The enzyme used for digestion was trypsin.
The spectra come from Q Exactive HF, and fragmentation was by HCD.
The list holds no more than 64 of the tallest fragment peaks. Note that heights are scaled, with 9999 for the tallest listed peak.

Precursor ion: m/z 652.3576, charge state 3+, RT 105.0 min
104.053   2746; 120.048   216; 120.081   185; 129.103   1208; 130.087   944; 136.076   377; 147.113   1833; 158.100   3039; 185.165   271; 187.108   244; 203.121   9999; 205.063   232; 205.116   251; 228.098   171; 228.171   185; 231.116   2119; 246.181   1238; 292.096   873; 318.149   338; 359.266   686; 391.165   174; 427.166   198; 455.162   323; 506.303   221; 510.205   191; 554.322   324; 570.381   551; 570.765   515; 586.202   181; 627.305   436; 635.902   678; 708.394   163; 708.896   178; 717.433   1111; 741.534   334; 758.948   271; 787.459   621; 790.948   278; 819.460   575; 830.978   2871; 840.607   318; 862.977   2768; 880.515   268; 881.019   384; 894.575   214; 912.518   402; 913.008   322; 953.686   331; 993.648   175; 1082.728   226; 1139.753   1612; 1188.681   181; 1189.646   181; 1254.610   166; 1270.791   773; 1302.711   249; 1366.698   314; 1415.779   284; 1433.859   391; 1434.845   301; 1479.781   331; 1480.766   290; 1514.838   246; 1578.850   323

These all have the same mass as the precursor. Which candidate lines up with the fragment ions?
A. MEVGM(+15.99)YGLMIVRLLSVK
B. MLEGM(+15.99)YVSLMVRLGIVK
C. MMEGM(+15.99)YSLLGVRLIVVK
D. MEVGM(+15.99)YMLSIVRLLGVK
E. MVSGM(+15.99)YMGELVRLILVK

Candidate E: MVSGM(+15.99)YMGELVRLILVK.

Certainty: 99%
Peak identities: 104.053 Imm-M; 129.103 y1-H2O; 130.087 y1-NH3; 136.076 Imm-Y; 147.113 y1; 187.108 internal VS; 203.121 a2; 205.063 internal GM(+15.99); 228.171 y2-H2O; 231.116 b2; 246.181 y2; 292.096 internal SGM(+15.99); 318.149 b3; 359.266 y3; 391.165 internal VSGM(+15.99); 455.162 internal SGM(+15.99)Y; 570.381 y10++; 635.902 y11++; 717.433 y12++; 741.534 y6; 758.948 y13-CH4SO++; 787.459 y14-CH4SO++; 790.948 y13++; 819.460 y14++; 830.978 y15-CH4SO++; 840.607 y7; 862.977 y15++; 880.515 y16-CH4SO++; 881.019 y16-CH4SO++ isotope; 912.518 y16++; 953.686 y8; 1082.728 y9; 1139.753 y10; 1270.791 y11; 1433.859 y12